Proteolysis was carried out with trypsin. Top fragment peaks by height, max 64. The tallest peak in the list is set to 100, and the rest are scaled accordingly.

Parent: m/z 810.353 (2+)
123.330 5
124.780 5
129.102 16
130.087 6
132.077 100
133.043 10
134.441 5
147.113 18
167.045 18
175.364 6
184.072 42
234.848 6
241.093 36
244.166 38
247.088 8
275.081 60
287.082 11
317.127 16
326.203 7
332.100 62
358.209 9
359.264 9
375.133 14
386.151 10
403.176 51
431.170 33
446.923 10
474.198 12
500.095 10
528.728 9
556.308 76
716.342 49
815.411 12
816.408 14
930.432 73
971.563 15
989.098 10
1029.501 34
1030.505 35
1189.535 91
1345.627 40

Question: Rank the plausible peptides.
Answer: (cam)-GC(cam)GVC(cam)VDVC(cam)PTNPK
Confidence: highly likely, 85%

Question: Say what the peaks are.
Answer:
147.113,y1
244.166,y2
358.209,y3
556.308,y5
716.342,y6
815.411,y7
930.432,y8
1029.501,y9
1189.535,y10
1345.627,y12
275.081,b2
332.100,b3
431.170,b4
129.102,y1-18
130.087,y1-17
247.088,a2
403.176,a4
317.127,internal-C(cam)GV
375.133,internal-C(cam)VD
474.198,internal-VC(cam)VD
133.043,imm(C(cam))
1030.505,y9 iso1

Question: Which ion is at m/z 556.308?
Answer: For m/z 556.308, the assignment is y5: the last 5 residues (PTNPK), charge 1+.